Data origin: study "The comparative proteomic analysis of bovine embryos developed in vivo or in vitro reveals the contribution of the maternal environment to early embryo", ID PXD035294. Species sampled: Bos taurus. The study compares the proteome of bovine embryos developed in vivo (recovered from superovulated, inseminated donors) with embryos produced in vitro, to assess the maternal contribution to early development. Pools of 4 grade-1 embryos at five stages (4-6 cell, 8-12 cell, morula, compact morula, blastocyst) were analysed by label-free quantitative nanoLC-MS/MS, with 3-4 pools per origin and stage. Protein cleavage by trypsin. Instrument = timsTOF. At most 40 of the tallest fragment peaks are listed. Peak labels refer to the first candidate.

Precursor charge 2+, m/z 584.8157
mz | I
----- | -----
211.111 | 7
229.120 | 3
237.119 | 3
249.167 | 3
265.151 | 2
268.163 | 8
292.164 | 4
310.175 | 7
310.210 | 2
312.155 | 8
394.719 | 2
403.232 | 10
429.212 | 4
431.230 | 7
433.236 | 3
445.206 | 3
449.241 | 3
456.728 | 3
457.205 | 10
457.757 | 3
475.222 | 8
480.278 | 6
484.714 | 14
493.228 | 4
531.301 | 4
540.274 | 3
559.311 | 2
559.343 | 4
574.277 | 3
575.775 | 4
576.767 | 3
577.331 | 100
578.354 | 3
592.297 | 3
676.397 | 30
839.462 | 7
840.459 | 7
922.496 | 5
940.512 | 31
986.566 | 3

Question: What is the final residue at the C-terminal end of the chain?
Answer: Lysine, i.e. K.

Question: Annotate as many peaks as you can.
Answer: {"310.175": "y2 +YK", "480.278": "y4 +GL", "577.331": "y5 +P", "676.397": "y6 +V", "839.462": "y7 +Y", "940.512": "y8 +T", "229.120": "b2 +EV", "493.228": "b4 +TY", "592.297": "b5 +V", "292.164": "y2-H2O", "922.496": "y8-H2O", "211.111": "b2-H2O", "312.155": "b3-H2O", "475.222": "b4-H2O", "574.277": "b5-H2O", "268.163": "PGL internal", "431.230": "PGLY internal", "840.459": "y7 13C"}

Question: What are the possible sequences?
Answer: EVTYVPGLYK, probability 99%

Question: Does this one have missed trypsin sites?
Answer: It has none.

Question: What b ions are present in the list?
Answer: b2, b4 and b5.